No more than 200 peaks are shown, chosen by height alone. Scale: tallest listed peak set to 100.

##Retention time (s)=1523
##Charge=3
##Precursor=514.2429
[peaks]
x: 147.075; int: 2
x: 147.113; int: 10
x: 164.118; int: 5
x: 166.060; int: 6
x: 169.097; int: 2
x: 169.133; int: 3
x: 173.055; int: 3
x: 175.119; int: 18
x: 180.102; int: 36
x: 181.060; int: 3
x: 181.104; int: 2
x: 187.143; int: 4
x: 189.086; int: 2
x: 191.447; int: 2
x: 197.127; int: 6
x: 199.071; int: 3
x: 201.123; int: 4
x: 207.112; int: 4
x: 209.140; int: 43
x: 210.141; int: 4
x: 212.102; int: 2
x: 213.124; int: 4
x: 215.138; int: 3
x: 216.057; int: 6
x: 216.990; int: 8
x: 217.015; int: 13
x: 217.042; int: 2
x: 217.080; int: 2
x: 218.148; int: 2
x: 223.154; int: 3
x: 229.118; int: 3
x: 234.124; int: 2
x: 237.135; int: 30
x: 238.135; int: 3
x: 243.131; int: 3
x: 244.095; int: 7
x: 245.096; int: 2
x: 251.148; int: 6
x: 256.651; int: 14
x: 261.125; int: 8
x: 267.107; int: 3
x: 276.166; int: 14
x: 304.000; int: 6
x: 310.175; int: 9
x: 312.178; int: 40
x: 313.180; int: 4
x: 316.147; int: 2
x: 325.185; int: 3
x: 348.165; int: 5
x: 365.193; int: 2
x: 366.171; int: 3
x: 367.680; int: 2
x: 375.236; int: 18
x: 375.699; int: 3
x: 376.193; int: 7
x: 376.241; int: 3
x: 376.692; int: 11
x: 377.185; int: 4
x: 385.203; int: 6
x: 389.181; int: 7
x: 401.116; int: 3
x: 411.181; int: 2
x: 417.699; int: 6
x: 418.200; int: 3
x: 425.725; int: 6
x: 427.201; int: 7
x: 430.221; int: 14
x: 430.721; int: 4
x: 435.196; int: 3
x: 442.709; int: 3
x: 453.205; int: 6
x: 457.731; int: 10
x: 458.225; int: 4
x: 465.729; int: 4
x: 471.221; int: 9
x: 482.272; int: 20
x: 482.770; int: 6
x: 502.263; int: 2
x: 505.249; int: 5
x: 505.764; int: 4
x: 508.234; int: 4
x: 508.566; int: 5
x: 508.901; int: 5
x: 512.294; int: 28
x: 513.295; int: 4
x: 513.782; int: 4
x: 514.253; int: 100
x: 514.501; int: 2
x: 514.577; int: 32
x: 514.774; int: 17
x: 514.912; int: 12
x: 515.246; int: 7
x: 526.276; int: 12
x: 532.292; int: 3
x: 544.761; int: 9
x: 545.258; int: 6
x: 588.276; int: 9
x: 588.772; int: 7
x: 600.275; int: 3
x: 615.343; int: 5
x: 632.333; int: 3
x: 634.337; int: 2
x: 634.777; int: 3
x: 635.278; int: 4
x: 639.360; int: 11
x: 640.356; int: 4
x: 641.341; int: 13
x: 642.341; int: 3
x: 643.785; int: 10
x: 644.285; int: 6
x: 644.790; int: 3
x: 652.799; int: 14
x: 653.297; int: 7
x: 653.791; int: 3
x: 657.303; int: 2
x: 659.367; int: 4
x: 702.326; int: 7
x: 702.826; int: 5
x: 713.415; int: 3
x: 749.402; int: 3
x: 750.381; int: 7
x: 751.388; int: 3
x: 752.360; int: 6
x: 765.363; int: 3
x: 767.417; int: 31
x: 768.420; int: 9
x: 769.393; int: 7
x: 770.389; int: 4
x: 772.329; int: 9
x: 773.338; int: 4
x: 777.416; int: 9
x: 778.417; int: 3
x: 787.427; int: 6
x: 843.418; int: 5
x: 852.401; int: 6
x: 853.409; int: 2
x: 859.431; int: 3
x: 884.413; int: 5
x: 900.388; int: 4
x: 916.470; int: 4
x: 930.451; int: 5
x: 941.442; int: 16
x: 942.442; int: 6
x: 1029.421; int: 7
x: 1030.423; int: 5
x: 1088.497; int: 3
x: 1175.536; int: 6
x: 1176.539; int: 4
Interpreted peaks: 175.119 y1 +R, 276.166 y2 +T, 375.236 y3 +V, 512.294 y4 +H, 256.651 y4++, 641.341 y5 +E, 769.393 y6 +Q, 385.203 y6++, 884.413 y7 +D, 442.709 y7++, 941.442 y8 +G, 471.221 y8++, 1088.497 y9 +F, 544.761 y9++, 1175.536 y10 +S, 588.276 y10++, 652.799 y11++ +E, 702.326 y12++ +V, 237.135 b2 +HV, 366.171 b3 +E, 453.205 b4 +S, 600.275 b5 +F, 657.303 b6 +G, 772.329 b7 +D, 900.388 b8 +Q, 1029.421 b9 +E, 752.360 y6-NH3, 376.193 y6-H2O++, 376.692 y6-NH3++, 643.785 y11-H2O++, 348.165 b3-H2O, 435.196 b4-H2O, 209.140 a2, 508.234 precursor-H2O+++, 508.566 precursor-NH3+++, 173.055 int GD, 189.086 int ES-CO, 199.071 int ES-H2O, 201.123 int VT, 217.080 int ES, 229.118 int VE, 267.107 int EH, 210.141 a2 M+1, 238.135 b2 M+1, 376.241 y3 M+1, 508.901 precursor-NH3+++ M+1, 513.295 y4 M+1, 545.258 y9++ M+1, 588.772 y10++ M+1, 642.341 y5 M+1, 644.285 y11-H2O++ M+1, 644.790 y11-H2O++ M+2, 653.297 y11++ M+1, 702.826 y12++ M+1, 773.338 b7 M+1, 942.442 y8 M+1, 1030.423 b9 M+1, 1176.539 y10 M+1
Hits:
1. HVESFGDQEHVTR, 99%
Elemental formula: C65H97N21O23 | Calculated mass: 1539.7066 Da | Explained intensity: 40% | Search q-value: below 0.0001 | Protein match: LDL receptor related protein associated protein 1 (LRPAP1, A0A3Q1MD85) | Location: 317-329 | Observed mass: 1539.707 Da

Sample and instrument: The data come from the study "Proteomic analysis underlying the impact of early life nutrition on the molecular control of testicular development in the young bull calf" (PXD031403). The sample originates from Bos taurus. Sample details: material: testes parenchyma. The enzyme used for digestion was trypsin. Precursors were fragmented using HCD; instrument: Q Exactive.